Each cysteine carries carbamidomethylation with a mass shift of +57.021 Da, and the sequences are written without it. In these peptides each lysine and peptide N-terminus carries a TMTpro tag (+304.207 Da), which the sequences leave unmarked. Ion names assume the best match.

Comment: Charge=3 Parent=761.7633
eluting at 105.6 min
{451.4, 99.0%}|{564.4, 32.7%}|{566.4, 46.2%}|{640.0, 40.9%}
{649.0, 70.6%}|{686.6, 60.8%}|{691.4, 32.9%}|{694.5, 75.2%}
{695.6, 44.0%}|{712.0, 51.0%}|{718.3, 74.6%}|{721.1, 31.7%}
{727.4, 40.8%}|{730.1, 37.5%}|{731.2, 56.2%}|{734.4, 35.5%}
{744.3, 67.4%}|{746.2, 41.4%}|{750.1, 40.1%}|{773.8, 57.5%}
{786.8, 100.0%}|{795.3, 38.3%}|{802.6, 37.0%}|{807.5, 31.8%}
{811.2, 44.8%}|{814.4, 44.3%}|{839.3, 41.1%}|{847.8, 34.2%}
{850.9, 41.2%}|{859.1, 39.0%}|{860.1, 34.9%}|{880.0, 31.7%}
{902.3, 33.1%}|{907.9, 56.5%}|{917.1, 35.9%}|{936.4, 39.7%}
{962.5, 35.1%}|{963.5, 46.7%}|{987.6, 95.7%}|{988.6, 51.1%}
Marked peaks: y1+ (451.4) | b6+ (987.6) | y3+ (694.5) | y9++ (649.0) | b6+ isotope (988.6) | y2+ (566.4) | y4+ (807.5)
Ranked matches:
  FLFAGFPGTFSLQDK | 99%
Mods: only the fixed ones | Elemental formula: C98[13C]14H165N19[15N]4O27 | Explained intensity: 24% | Backbone bonds with an ion: 5 of 14 | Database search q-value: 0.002

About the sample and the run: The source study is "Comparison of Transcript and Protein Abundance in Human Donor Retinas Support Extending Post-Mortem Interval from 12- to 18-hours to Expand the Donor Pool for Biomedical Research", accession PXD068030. The sample was taken from Homo sapiens. Experimental condition: material: retina (macular punch inferior to fovea); mixed in multiplex: post-mortem interval 12 h and 18 h, 7 donors; fraction: high pH fraction 50% acetonitrile. The protein sample was treated with trypsin for digestion. Mass spectrometer Orbitrap Eclipse, fragmentation CID. Fragment m/z values are accurate only to about 0.5.